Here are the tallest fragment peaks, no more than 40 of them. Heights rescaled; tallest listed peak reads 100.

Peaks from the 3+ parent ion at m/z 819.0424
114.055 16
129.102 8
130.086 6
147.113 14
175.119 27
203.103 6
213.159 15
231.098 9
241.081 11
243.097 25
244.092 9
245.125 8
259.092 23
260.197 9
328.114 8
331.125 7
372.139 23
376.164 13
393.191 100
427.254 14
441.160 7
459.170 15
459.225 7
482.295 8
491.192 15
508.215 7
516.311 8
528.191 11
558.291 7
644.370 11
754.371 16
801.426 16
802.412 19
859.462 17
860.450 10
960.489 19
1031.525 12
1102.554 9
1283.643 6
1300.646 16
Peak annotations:
147.113,y1 +K
260.197,y2 +L
516.311,y4 +QQ
644.370,y5 +Q
859.462,y7 +SQ
114.055,b1 +[Acetyl]-A
243.097,b2 +E
372.139,b3 +E
459.170,b4 +S
129.102,y1-H2O
130.086,y1-NH3
441.160,b4-H2O
528.191,b5-H2O
Best candidate: [Acetyl]-AEESSSSSSSSSPTAATSQQQQLK (fairly confident, 90%)
PTMs: acetylation on the N-terminus
Mass error: +2.4 ppm
Backbone bonds with an ion: 9 of 23
Protein's organism: Homo sapiens
Stretches of unproven order: S5-T17, S18-Q19

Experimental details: Biological source: Homo sapiens. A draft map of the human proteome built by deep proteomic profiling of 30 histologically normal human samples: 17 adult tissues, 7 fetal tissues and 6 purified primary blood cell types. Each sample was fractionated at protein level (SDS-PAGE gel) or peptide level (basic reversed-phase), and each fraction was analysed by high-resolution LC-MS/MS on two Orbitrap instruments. Recorded for this sample: clinical group: histologically normal; time: adult; material: CD8+ T cells; extract: basic reversed-phase peptide fractionation; method: basic reversed-phase fractionation, LTQ Orbitrap Elite; fraction: 14. The technique used to fragment the peptides was HCD.